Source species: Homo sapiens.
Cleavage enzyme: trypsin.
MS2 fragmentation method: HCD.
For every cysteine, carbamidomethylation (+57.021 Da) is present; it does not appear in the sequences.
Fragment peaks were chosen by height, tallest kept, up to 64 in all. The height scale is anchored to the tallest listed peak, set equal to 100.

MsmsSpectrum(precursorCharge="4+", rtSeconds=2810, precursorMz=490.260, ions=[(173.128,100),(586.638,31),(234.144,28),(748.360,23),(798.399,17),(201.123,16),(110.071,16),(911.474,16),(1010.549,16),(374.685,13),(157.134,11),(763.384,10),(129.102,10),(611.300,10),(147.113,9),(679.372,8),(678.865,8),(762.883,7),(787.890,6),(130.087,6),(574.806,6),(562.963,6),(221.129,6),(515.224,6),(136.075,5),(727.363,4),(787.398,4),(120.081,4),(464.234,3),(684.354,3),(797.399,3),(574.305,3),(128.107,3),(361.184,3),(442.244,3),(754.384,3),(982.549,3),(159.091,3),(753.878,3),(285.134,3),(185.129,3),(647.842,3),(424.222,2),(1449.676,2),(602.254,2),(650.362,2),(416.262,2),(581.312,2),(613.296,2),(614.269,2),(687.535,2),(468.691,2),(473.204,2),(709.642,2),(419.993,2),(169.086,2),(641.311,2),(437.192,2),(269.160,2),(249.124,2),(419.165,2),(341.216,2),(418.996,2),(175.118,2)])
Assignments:
173.128,a(2)
586.638,y(15)^3
234.144,y(2)
748.360,y(6)
201.123,b(2)
110.071,H immonium
374.685,y(6)^2
157.134,int. IA-CO
129.102,y(1)-H2O
611.300,y(5)
147.113,y(1)
130.087,y(1)-NH3
562.963,y(14)^3
221.129,int. FT-CO
515.224,int. HFTE
787.398,y(13)^2
120.081,F immonium
464.234,y(4)
442.244,b(8)^2
285.134,int. HF
185.129,int. IA
424.222,y(7)^2
249.124,int. FT
Likeliest peptide: SIAIMRPNN[+0.9840]LVHFTESK
Confidence in the match: 85%
Competing matches: SIAIMRPN[+0.9840]NLVHFTESK, probability 15%
Calculated mass: 1957.0091 Da; Explained intensity: 65%; Bond coverage: 10 of 16; Protein: E3 ubiquitin-protein ligase UBR4 (UBR4, Q5T4S7); Location: 2579-2595; Measured neutral mass: 1957.011 Da; Residues the ladder does not order: S1-I2, M5-N8, N9-L10, T14-E15